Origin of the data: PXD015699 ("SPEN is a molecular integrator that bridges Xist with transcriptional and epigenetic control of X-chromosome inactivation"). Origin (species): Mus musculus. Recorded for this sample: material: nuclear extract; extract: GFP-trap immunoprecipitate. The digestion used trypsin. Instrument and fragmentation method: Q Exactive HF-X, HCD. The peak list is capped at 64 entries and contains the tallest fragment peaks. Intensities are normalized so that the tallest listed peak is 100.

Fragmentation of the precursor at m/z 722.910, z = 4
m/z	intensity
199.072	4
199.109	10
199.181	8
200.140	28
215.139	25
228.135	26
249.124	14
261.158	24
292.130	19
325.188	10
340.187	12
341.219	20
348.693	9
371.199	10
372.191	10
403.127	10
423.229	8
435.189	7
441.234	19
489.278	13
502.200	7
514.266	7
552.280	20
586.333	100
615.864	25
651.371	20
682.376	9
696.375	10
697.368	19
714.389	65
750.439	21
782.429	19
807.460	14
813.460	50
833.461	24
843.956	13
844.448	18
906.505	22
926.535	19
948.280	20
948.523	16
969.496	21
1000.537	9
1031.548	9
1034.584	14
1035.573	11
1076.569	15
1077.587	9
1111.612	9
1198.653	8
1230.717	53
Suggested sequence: LTPELTPLVLFTGFEPVQVQQYIKK
Est. probability: 90%
Modified residues: none
Molecular formula: C138H218N30O37
Matched intensity: 22%
Cleavages seen: 5 of 24
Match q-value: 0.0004
Taxon: Mus musculus
Neutral mass: 2887.611 Da
Peak labels:
y(8) 1034.584
y(10) 1230.717
y(10) 2+ 615.864
y(13) 2+ 782.429
b(2) 215.139
b(4) 441.234
b(4)-H2O 423.229
internal PVQ 325.188
internal PEL 340.187
internal TGFE 435.189
internal PELTPL 651.371